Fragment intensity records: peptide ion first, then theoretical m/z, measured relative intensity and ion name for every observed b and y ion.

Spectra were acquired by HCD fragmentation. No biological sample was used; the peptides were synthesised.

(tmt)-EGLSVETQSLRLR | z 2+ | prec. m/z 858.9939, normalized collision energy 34
	679.891;1000 y12²⁺
	844.461;690 b6
	715.419;610 b5
	359.213;560 b1
	175.119;450 y1
	529.318;410 b3
	873.526;410 y7
	771.938;390 b12²⁺
	616.350;370 b4
	416.234;250 b2
	288.203;240 y2
	945.509;130 b7
	1188.670;130 y10
	1542.869;120 b12
	1358.775;100 y12
	1002.569;80 y8
	594.838;70 y10²⁺
	644.420;70 y5
	1073.568;60 b8
	1160.600;60 b9
	1429.785;60 b11
	437.267;50 y7²⁺
	444.304;50 y3

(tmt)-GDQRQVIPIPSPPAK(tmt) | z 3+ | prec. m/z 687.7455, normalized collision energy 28
	321.213;1000 y4²⁺
	618.867;750 b9²⁺
	513.798;375 b7²⁺
	641.418;375 y4
	825.503;312 y6
	413.255;250 y6²⁺
	562.325;250 b8²⁺
	710.909;250 b11²⁺
	402.219;188 b2
	544.366;188 y3
	376.276;125 y1
	457.256;125 b6²⁺
	728.450;125 y5
	830.509;125 y13²⁺
	667.393;62 b10²⁺
	1236.726;62 b9

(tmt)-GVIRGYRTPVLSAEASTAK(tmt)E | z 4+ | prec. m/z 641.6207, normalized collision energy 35
	577.003;1000 b14³⁺
	576.355;571 y3
	505.318;524 y2
	600.682;476 b15³⁺
	629.693;428 b16³⁺
	677.403;428 y4
	764.435;428 y5
	835.472;286 y6
	865.002;238 b14²⁺
	533.989;190 b13³⁺
	510.310;143 b12³⁺
	663.376;143 b17³⁺
	148.060;95 y1
	687.055;95 b18³⁺
	800.480;95 b13²⁺
	900.520;95 b15²⁺
	328.226;48 b4²⁺
	481.300;48 b11³⁺
	764.962;48 b12²⁺
	964.515;48 y7

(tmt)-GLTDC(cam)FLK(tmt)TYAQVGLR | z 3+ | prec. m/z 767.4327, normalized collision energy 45
	175.119;1000 y1
	616.350;830 b4
	287.192;520 b1
	776.381;440 b5
	400.276;340 b2
	923.449;330 b6
	907.500;300 y8
	1036.533;270 b7
	806.452;230 y7
	501.323;210 b3
	697.399;200 b8²⁺
	643.389;150 y6
	444.293;140 y4
	345.224;100 y3
	747.923;100 b9²⁺
	572.352;90 y5
	829.455;90 b10²⁺
	1264.757;90 y9
	288.203;80 y2
	864.973;80 b11²⁺
	842.974;70 y12²⁺
	689.424;50 y10²⁺
	632.882;40 y9²⁺
	929.003;40 b12²⁺

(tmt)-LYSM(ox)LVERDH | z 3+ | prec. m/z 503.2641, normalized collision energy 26
	556.247;1000 y4
	655.316;930 y5
	740.385;780 b4
	768.400;480 y6
	593.350;450 b3
	853.469;400 b5
	676.858;260 b9²⁺
	506.318;210 b2
	328.162;200 y5²⁺
	156.077;160 y1
	384.704;120 y6²⁺
	427.205;110 y3
	214.106;50 y3²⁺
	343.254;50 b1
	619.344;50 b8²⁺

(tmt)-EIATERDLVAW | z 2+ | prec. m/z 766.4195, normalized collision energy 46
	359.213;1000 b1
	543.334;720 b3
	472.297;570 b2
	644.382;390 b4
	522.780;350 b7²⁺
	205.097;330 y1
	773.424;250 b5
	276.134;110 y2
	759.415;100 y6
	465.266;80 b6²⁺
	1173.626;70 y10
	1060.542;50 y9
	989.505;30 y8
	1044.552;30 b7
	579.322;20 b8²⁺
	628.856;20 b9²⁺
	929.525;10 b6